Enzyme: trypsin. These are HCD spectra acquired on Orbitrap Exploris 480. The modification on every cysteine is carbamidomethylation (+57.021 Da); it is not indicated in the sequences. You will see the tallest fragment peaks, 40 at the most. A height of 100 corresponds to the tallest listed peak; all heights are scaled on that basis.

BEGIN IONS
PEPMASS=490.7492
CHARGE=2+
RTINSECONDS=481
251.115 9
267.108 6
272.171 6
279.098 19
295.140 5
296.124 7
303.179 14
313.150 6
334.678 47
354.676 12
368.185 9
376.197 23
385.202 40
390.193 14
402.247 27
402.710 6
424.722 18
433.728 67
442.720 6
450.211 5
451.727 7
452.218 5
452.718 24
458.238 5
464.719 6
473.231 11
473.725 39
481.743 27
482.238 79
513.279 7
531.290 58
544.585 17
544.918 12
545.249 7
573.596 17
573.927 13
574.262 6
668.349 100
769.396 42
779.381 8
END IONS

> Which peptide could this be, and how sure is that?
{"NPTHEVAGR": "99%"}

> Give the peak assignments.
- 267.108: internal HE
- 295.140: b3-H2O
- 296.124: b3-NH3
- 303.179: y3
- 313.150: b3
- 334.678: y6^2
- 376.197: y7-H2O^2
- 385.202: y7^2
- 402.247: y4
- 424.722: y8-H2O^2
- 433.728: y8^2
- 450.211: b4
- 481.743: prec-H2O^2
- 482.238: prec-NH3^2
- 513.279: y5-H2O
- 531.290: y5
- 668.349: y6
- 769.396: y7

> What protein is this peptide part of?
ATPase AAA-type core domain-containing protein (BHS09_31140, A0AAE6G4Z9), residues 441 to 449; the same sequence is also encoded elsewhere (other genes: 1).